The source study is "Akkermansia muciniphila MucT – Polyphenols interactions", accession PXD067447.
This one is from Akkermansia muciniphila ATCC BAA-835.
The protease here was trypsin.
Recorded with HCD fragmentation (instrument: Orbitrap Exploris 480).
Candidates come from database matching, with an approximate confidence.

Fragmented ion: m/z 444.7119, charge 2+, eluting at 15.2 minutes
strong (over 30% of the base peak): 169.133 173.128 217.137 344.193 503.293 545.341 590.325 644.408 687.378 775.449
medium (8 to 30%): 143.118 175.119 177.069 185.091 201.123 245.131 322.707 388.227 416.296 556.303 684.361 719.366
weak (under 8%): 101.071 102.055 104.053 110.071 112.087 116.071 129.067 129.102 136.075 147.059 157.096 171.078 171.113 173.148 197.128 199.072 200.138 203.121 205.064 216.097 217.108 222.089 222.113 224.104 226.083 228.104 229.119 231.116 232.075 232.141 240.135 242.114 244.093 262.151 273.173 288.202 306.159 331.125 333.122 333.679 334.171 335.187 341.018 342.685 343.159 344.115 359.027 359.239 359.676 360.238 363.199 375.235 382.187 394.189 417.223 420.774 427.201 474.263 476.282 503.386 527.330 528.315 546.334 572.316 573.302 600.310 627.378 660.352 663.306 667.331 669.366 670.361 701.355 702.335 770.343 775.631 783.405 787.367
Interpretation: TCQLHMR
Probability: 60%
Measured neutral mass: 887.409 Da
Assignments: 101.071 (immonium Q) | 104.053 (immonium M) | 110.071 (immonium H) | 112.087 (immonium R-NH3) | 175.119 (y1) | 177.069 (a2) | 205.064 (b2) | 306.159 (y2) | 333.122 (b3) | 334.171 (y5-NH3^2) | 342.685 (y5^2) | 394.189 (y6^2) | 556.303 (y4) | 667.331 (y5-NH3) | 684.361 (y5) | 770.343 (y6-NH3) | 787.367 (y6)